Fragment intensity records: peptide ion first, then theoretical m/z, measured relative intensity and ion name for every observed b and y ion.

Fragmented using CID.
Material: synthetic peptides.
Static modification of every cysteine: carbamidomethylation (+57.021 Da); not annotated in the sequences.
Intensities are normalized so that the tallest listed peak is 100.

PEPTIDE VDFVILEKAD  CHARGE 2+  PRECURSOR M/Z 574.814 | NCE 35
205.08 13 y2
215.10 7 b2
333.18 35 y3
344.70 2 y6^2+
362.17 36 b3
394.23 1 y7^2+
461.24 55 b4
462.22 59 y4
467.77 12 y8^2+
472.78 22 b8^2+
508.29 65 b9^2+
525.28 6 y9^2+
687.41 39 b6
688.39 100 y6
787.46 20 y7
816.45 44 b7
934.52 21 y8
944.55 38 b8
1015.58 42 b9
1049.55 2 y9

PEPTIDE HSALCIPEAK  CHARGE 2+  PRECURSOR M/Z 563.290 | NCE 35
218.15 45 y2
225.10 40 b2
296.14 10 b3
347.19 2 y3
409.22 16 b4
415.73 2 y7^2+
444.25 70 y4
454.72 2 b8^2+
490.24 1 b9^2+
494.76 1 y9^2+
557.33 8 y5
569.25 6 b5
682.33 64 b6
717.36 36 y6
779.39 2 b7
830.44 36 y7
901.48 100 y8
908.43 75 b8
979.47 20 b9
988.51 80 y9

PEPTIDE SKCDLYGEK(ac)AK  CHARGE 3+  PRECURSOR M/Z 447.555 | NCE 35
147.11 2 y1
216.13 3 b2
218.15 3 y2
287.66 22 y5^2+
302.64 16 b5^2+
369.20 51 y6^2+
376.16 6 b3
384.17 63 b6^2+
388.26 13 y3
412.68 8 b7^2+
425.74 4 y7^2+
477.21 4 b8^2+
491.19 8 b4
517.30 13 y4
562.26 4 b9^2+
563.27 8 y9^2+
574.32 100 y5
597.78 4 b10^2+
604.28 30 b5
737.38 20 y6
767.34 11 b6

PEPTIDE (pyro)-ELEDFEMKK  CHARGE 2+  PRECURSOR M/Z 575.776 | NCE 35
225.12 15 b2
275.21 6 y2
341.68 7 y5^2+
354.17 14 b3
399.20 14 y6^2+
406.25 34 y3
463.72 16 y7^2+
469.19 43 b4
502.72 22 b8^2+
520.26 7 y8^2+
535.29 33 y4
616.26 22 b5
682.36 100 y5
745.30 23 b6
797.39 50 y6
876.34 5 b7
926.43 4 y7
1004.44 6 b8

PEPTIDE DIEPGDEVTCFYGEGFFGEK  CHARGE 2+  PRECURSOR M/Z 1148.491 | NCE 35
480.25 1 y4
684.34 4 y6
855.37 3 b8
870.40 10 y8
956.42 2 b9
969.91 100 y17^2+
1033.46 5 y9
1034.44 13 y18^2+
1116.45 4 b10
1180.53 5 y10
1263.52 3 b11
1340.56 5 y11
1426.58 5 b12
1441.61 10 y12
1540.68 3 y13
1612.65 2 b14
1669.72 2 y14
1938.82 2 y17

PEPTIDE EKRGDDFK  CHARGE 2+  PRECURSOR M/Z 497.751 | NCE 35
147.11 3 y1
294.18 90 y2
351.16 2 b6^2+
369.18 10 y6^2+
409.21 13 y3
414.25 4 b3
424.70 8 b7^2+
433.23 34 y7^2+
471.27 15 b4
524.24 2 y4
581.26 3 y5
586.29 22 b5
701.32 100 b6
737.36 2 y6
848.39 9 b7

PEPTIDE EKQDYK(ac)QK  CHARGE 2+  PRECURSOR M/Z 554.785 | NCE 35
251.12 4 b4^2+
258.14 24 b2
275.17 14 y2
304.67 2 y4^2+
332.65 18 b5^2+
362.19 3 y5^2+
386.20 16 b3
417.70 31 b6^2+
426.22 31 y6^2+
445.28 29 y3
481.73 65 b7^2+
490.26 65 y7^2+
501.23 41 b4
608.34 58 y4
664.29 14 b5
723.37 46 y5
834.40 35 b6
851.43 100 y6
962.46 41 b7
979.52 27 y7

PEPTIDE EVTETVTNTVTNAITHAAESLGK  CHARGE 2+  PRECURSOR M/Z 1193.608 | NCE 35
404.25 21 y4
459.21 3 b4
533.29 10 y5
560.26 4 b5
604.33 26 y6
656.85 4 y13^2+
659.32 6 b6
675.37 22 y7
760.37 7 b7
812.43 40 y8
813.93 11 y16^2+
856.43 4 b16^2+
864.45 18 y17^2+
874.42 6 b8
891.95 3 b17^2+
913.47 82 y9
927.47 4 b18^2+
964.51 22 y19^2+
975.46 7 b9
991.99 4 b19^2+
1026.56 43 y10
1029.03 11 y20^2+
1074.53 7 b10
1079.55 39 y21^2+
1092.04 11 b21^2+
1097.59 46 y11
1120.56 3 b22^2+
1129.09 3 y22^2+
1175.58 100 b11
1211.64 39 y12
1312.69 100 y13
1360.66 18 b13
1411.75 42 y14
1473.74 3 b14
1512.80 50 y15
1574.79 1 b15
1626.84 42 y16
1711.85 26 b16
1727.89 62 y17
1782.89 25 b17
1826.96 8 y18
1853.92 19 b18
1928.01 1 y19
1982.97 31 b19

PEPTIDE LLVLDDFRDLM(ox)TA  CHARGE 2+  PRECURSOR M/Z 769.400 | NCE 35
227.18 6 b2
326.24 17 b3
338.14 10 y3
439.33 7 b4
451.22 2 y4
492.73 9 y8^2+
544.29 3 b9^2+
550.24 2 y9^2+
554.35 9 b5
566.25 5 y5
600.83 8 b10^2+
606.78 4 y10^2+
656.32 23 y11^2+
669.38 10 b6
674.35 100 b11^2+
712.86 4 y12^2+
722.35 17 y6
724.88 62 b12^2+
816.45 7 b7
869.42 13 y7
972.55 18 b8
984.45 17 y8
1087.58 10 b9
1099.47 38 y9
1200.66 40 b10
1212.56 25 y10
1311.62 12 y11
1347.70 25 b11

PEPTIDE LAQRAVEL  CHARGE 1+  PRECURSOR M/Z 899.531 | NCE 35
313.19 2 b3
469.29 20 b4
540.33 7 b5
587.35 5 y5
639.39 10 b6
715.41 2 y6
768.44 70 b7
786.45 100 y7

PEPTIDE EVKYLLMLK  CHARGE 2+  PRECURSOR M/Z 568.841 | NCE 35
391.24 11 y3
454.79 44 y7^2+
504.32 100 y4
617.41 33 y5
780.47 67 y6
908.56 22 y7

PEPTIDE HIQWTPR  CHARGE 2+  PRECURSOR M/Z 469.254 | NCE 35
251.15 39 b2
272.17 3 y2
373.22 4 y3
379.21 2 b3
400.72 1 y6^2+
559.30 18 y4
565.29 2 b4
666.34 3 b5
687.36 100 y5
800.44 21 y6

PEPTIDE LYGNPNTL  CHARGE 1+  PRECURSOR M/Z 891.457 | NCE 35
277.15 3 b2
444.25 100 y4
448.22 9 b4
545.27 5 b5
558.29 10 y5
615.31 11 y6
659.31 17 b6
760.36 46 b7
778.37 11 y7

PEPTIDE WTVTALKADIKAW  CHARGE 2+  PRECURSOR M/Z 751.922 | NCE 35
276.13 8 y2
288.13 9 b2
387.20 1 b3
404.23 10 y3
488.25 5 b4
493.77 1 b9^2+
508.30 3 y9^2+
517.31 28 y4
550.31 7 b10^2+
559.29 12 b5
608.36 21 y11^2+
614.36 11 b11^2+
632.34 13 y5
649.88 100 b12^2+
658.88 20 y12^2+
672.37 8 b6
703.38 25 y6
800.47 7 b7
831.47 22 y7
871.50 8 b8
944.56 23 y8
986.53 52 b9
1015.59 11 y9
1099.61 38 b10
1116.64 23 y10
1215.71 10 y11
1227.71 20 b11
1298.75 2 b12